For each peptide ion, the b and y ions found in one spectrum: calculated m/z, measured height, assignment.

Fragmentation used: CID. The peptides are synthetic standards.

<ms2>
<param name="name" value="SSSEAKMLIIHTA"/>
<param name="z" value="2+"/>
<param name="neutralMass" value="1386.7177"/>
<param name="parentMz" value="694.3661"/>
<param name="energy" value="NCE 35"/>
<mass_to_charge>262.103 328.162 334.211 361.163 391.146 441.246 462.183 474.247 499.297 554.330 563.818 590.278 599.318 607.334 649.842 650.850 667.414 721.319 798.454 834.403 926.549 947.487 997.586 1060.571 1126.629 1197.630 1213.661</mass_to_charge>
<height>0.6 17.0 0.5 0.2 2.8 8.8 5.3 1.5 1.5 16.6 2.1 8.8 87.3 10.1 100.0 8.4 17.6 8.5 14.6 21.3 9.1 37.2 8.5 72.0 1.7 4.2 0.8</height>
<ion>"b3" "y3" "y6++" "b7++" "b4" "y4" "b5" "b9++" "y9++" "y5" "y10++" "b6" "b11++" "y11++" "b12++" "y12++" "y6" "b7" "y7" "b8" "y8" "b9" "y9" "b10" "y10" "b11" "y11"</ion>
</ms2>

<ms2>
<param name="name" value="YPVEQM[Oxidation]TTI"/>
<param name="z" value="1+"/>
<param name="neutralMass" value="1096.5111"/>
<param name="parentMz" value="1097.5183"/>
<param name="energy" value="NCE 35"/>
<mass_to_charge>334.197 360.192 481.233 489.234 609.291 617.293 738.334 764.328 837.402 865.376 934.455 966.424</mass_to_charge>
<height>0.4 11.8 7.5 29.2 30.4 100.0 12.5 79.2 25.6 82.4 42.0 79.3</height>
<ion>"y3" "b3" "y4" "b4" "y5" "b5" "y6" "b6" "y7" "b7" "y8" "b8"</ion>
</ms2>

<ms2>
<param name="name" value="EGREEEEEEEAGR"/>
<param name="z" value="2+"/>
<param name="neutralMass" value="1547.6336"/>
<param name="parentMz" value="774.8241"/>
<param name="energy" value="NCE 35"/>
<mass_to_charge>232.140 303.178 343.172 365.654 410.178 430.175 432.220 472.215 539.220 559.218 561.263 601.258 603.741 623.739 659.258 681.792 690.305 710.303 730.300 819.348 859.343 948.391 988.385 1077.433 1117.428 1206.476 1246.471 1317.508 1374.529</mass_to_charge>
<height>1.9 17.6 6.5 0.2 0.2 0.1 19.9 4.3 0.6 1.4 23.5 12.0 0.3 0.6 1.1 3.0 23.6 100.0 15.4 25.3 14.4 22.2 16.0 8.9 16.4 9.9 19.6 3.9 5.8</height>
<ion>"y2" "y3" "b3" "b6++" "y7++" "b7++" "y4" "b4" "y9++" "b9++" "y5" "b5" "y10++" "b10++" "b11++" "y11++" "y6" "y12++" "b6" "y7" "b7" "y8" "b8" "y9" "b9" "y10" "b10" "b11" "b12"</ion>
</ms2>

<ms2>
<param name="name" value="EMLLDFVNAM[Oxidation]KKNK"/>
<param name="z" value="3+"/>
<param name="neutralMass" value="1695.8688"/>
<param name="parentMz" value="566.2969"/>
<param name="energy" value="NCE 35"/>
<mass_to_charge>195.129 259.176 261.090 261.156 332.694 368.213 374.174 389.251 425.234 474.768 487.258 517.346 548.303 602.285 605.816 654.820 662.358 664.381 718.867 718.900 735.418 749.354 775.889 784.420 848.422 849.461 948.530 962.465 1033.502 1095.598</mass_to_charge>
<height>0.2 0.3 1.8 1.8 0.3 0.9 0.8 0.5 5.8 15.3 0.6 0.8 35.8 0.6 100.0 2.0 82.0 0.8 33.3 33.3 0.3 0.1 4.0 1.4 0.1 0.2 0.1 0.1 0.1 0.1</height>
<ion>"y3++" "y4++" "b2" "y2" "y5++" "y6++" "b3" "y3" "y7++" "y8++" "b4" "y4" "y9++" "b5" "y10++" "b11++" "y11++" "y5" "b12++" "y12++" "y6" "b6" "b13++" "y13++" "b7" "y7" "y8" "b8" "b9" "y9"</ion>
</ms2>

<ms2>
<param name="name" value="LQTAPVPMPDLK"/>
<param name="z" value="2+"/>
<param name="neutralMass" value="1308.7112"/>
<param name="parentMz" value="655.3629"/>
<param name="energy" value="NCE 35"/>
<mass_to_charge>242.150 260.197 343.198 350.689 375.224 400.223 414.235 448.749 472.277 484.268 511.287 534.792 598.821 603.317 610.356 700.370 707.409 799.438 838.449 896.491 935.502 967.528 1050.529 1068.576 1163.613 1196.634</mass_to_charge>
<height>15.9 8.9 7.7 0.5 1.2 0.5 17.0 4.3 12.2 2.1 2.3 3.3 6.6 2.6 20.1 34.8 0.7 2.4 8.8 100.0 0.7 15.5 11.6 41.5 3.3 0.4</height>
<ion>"b2" "y2" "b3" "y6++" "y3" "y7++" "b4" "y8++" "y4" "y9++" "b5" "y10++" "y11++" "y5" "b6" "y6" "b7" "y7" "b8" "y8" "b9" "y9" "b10" "y10" "b11" "y11"</ion>
</ms2>

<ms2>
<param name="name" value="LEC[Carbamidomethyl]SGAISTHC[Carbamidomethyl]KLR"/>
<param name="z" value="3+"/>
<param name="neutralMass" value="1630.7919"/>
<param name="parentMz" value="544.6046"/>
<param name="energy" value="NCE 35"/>
<mass_to_charge>175.119 243.134 288.203 288.668 357.197 403.165 407.721 416.298 451.237 490.197 507.779 528.743 571.809 576.329 615.325 618.255 695.340 713.388 729.347 731.339 759.861 814.435 818.371 901.467 919.419 1014.551 1056.478 1085.588 1142.610</mass_to_charge>
<height>0.4 11.1 0.2 0.2 0.4 3.5 0.7 0.5 3.4 0.5 2.0 0.6 7.4 0.9 16.7 0.8 100.0 1.2 0.6 0.3 12.6 0.5 0.1 0.6 0.3 0.1 0.1 0.1 0.1</height>
<ion>"y1" "b2" "y2" "y4++" "y5++" "b3" "y6++" "y3" "y7++" "b4" "y8++" "b10++" "y10++" "y4" "y11++" "b6" "y12++" "y5" "b13++" "b7" "y13++" "y6" "b8" "y7" "b9" "y8" "b10" "y9" "y10"</ion>
</ms2>

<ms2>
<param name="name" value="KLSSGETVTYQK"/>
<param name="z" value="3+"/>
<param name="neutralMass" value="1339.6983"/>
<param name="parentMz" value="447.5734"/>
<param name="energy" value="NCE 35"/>
<mass_to_charge>138.089 147.113 237.140 242.186 270.145 275.171 301.661 319.679 329.218 352.185 370.203 401.719 416.250 434.724 438.235 452.243 463.235 473.272 506.751 533.774 539.282 550.267 597.804 602.314 606.809 638.351 703.362 739.398 802.430 903.478 1066.542</mass_to_charge>
<height>0.1 2.8 0.5 2.7 14.0 2.1 3.4 11.8 6.5 12.0 21.8 37.5 5.3 4.4 38.1 1.2 0.4 1.7 0.5 2.3 100.0 1.7 15.3 15.6 1.9 10.2 16.9 3.2 6.5 0.5 0.1</height>
<ion>"y2++" "y1" "b5++" "b2" "y4++" "y2" "b6++" "y5++" "b3" "b7++" "y6++" "b8++" "b4" "y7++" "y3" "b9++" "y8++" "b5" "y9++" "b10++" "y4" "y10++" "b11++" "b6" "y11++" "y5" "b7" "y6" "b8" "b9" "b10"</ion>
</ms2>

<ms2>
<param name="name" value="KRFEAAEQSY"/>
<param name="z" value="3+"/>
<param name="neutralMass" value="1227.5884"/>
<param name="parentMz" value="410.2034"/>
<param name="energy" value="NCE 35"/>
<mass_to_charge>143.105 182.081 269.113 281.161 285.203 352.198 416.719 432.272 480.749 524.265 526.214 597.251 632.352 668.289 703.389 832.431</mass_to_charge>
<height>0.1 17.4 6.3 0.3 0.1 0.5 1.8 0.1 25.6 100.0 0.3 0.1 0.1 0.1 0.1 0.1</height>
<ion>"b2++" "y1" "y2" "b4++" "b2" "b6++" "b7++" "b3" "b8++" "b9++" "y4" "y5" "b5" "y6" "b6" "b7"</ion>
</ms2>

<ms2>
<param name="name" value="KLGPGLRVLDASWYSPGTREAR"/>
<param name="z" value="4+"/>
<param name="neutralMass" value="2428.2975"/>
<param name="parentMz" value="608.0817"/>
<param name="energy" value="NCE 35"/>
<mass_to_charge>175.119 177.771 211.454 227.145 242.186 246.156 266.154 291.823 299.208 312.211 345.188 346.177 350.554 361.737 374.233 375.199 393.714 396.261 403.243 408.204 411.271 437.214 437.230 453.282 465.270 467.813 499.236 518.762 519.624 525.327 531.300 560.846 566.366 599.993 611.802 621.987 632.347 633.676 655.318 659.682 678.689 685.709 690.836 697.401 748.350 752.403 778.933 786.422 804.892 821.536 822.449 854.426 870.975 873.454 899.486 932.477 934.620 950.010 1017.529 1036.517 1049.647 1092.582 1094.567 1120.684 1207.716 1222.596 1309.628 1393.795 1495.692</mass_to_charge>
<height>1.4 0.1 1.1 0.9 5.8 36.7 0.5 0.3 2.7 1.5 1.6 0.9 0.8 3.5 0.9 3.2 4.4 1.9 2.3 1.9 1.5 7.2 7.2 2.7 1.0 3.1 3.2 16.0 14.1 39.3 4.0 4.9 6.0 43.2 2.1 12.8 2.8 6.1 14.0 8.8 12.8 4.6 100.0 10.8 16.1 9.3 8.4 4.8 5.2 2.4 5.6 10.7 0.9 2.3 0.9 2.1 1.6 1.2 1.5 0.5 1.2 0.1 0.1 0.6 0.4 0.6 0.1 0.2 0.2</height>
<ion>"y1" "y4+++" "y5+++" "b5++" "b2" "y2" "y4++" "y8+++" "b3" "b9+++" "y6++" "y9+++" "b10+++" "b7++" "b11+++" "y3" "y7++" "b4" "b12+++" "y10+++" "b8++" "y11+++" "y8++" "b5" "b13+++" "b9++" "y13+++" "y9++" "b14+++" "b10++" "y4" "b11++" "b6" "b17+++" "y10++" "y16+++" "y5" "b18+++" "y11++" "y17+++" "y18+++" "b19+++" "y12++" "b13++" "y13++" "b21+++" "b14++" "y7" "y14++" "b8" "b15++" "y15++" "b16++" "y8" "b17++" "y16++" "b9" "b18++" "y18++" "y9" "b10" "b20++" "y20++" "b11" "b12" "y10" "y11" "b13" "y13"</ion>
</ms2>

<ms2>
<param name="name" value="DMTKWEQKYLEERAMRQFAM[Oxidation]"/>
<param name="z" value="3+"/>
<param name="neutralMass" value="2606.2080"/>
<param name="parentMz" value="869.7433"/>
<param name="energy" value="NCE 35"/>
<mass_to_charge>247.075 348.122 384.159 396.173 400.183 460.203 476.217 512.217 513.752 524.250 578.273 642.795 662.297 662.324 668.318 699.337 791.339 791.366 799.359 844.916 908.945 919.398 970.456 973.467 1026.497 1047.493 1048.506 1066.506 1112.536 1130.554 1155.540 1181.078 1186.070 1210.556 1221.588 1284.582 1323.640 1397.666 1452.683 1581.725 1737.827</mass_to_charge>
<height>0.3 3.0 0.8 0.6 0.4 0.7 1.6 1.1 3.6 0.9 18.1 1.6 8.0 8.0 1.8 5.6 9.3 9.3 3.4 5.7 18.9 1.4 1.6 45.0 5.0 3.4 5.5 100.0 1.1 16.6 2.6 9.9 0.7 1.1 2.5 0.1 0.6 0.3 4.1 1.4 0.1</height>
<ion>"b2" "b3" "y3" "b6++" "y6++" "b7++" "b4" "y4" "y8++" "b8++" "y9++" "y10++" "b5" "b10++" "y5" "y11++" "b6" "b12++" "y6" "y13++" "y14++" "b7" "b15++" "y15++" "y8" "b8" "b16++" "y16++" "b17++" "y17++" "y9" "y18++" "b18++" "b9" "b19++" "y10" "b10" "y11" "b11" "b12" "b13"</ion>
</ms2>

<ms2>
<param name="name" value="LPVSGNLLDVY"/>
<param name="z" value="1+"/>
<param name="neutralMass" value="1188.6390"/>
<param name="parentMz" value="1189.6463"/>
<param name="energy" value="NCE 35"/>
<mass_to_charge>396.177 397.245 454.266 509.261 568.309 622.345 681.393 736.388 793.409 794.477 880.441 909.504 979.509 1008.572 1076.562</mass_to_charge>
<height>0.6 1.3 2.0 1.1 21.2 1.6 39.4 1.2 1.5 23.6 5.9 100.0 1.3 75.5 6.2</height>
<ion>"y3" "b4" "b5" "y4" "b6" "y5" "b7" "y6" "y7" "b8" "y8" "b9" "y9" "b10" "y10"</ion>
</ms2>

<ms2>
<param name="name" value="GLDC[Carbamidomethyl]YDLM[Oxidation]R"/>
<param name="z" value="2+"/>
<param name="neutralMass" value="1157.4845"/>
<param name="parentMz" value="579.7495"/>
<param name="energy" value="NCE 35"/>
<mass_to_charge>171.113 175.119 286.140 322.154 357.168 435.238 437.183 446.170 494.697 550.265 551.239 609.234 713.329 724.261 837.345 873.359 984.380 988.386</mass_to_charge>
<height>2.9 3.6 10.5 13.9 0.4 14.5 12.5 12.9 100.0 40.6 10.8 12.5 50.8 9.2 9.8 32.5 10.8 42.5</height>
<ion>"b2" "y1" "b3" "y2" "y5++" "y3" "y6++" "b4" "y7++" "y4" "y8++" "b5" "y5" "b6" "b7" "y6" "b8" "y7"</ion>
</ms2>

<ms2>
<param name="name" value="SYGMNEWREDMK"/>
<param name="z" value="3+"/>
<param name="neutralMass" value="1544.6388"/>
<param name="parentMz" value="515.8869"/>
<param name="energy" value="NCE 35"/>
<mass_to_charge>147.113 197.094 251.103 278.153 308.124 393.180 432.705 439.165 497.227 512.719 522.223 553.208 554.248 577.240 619.768 634.754 648.279 682.250 700.274 729.811 864.403 868.329 1024.431 1107.489</mass_to_charge>
<height>0.1 0.2 6.5 4.2 1.0 0.2 1.6 0.4 4.8 0.1 0.2 0.2 2.6 0.1 2.7 7.6 100.0 0.6 0.4 2.4 0.1 0.2 0.1 0.1</height>
<ion>"y1" "y3++" "b2" "y2" "b3" "y3" "y6++" "b4" "y7++" "b8++" "y4" "b5" "y8++" "b9++" "y9++" "b10++" "y10++" "b6" "b11++" "y11++" "y6" "b7" "b8" "y8"</ion>
</ms2>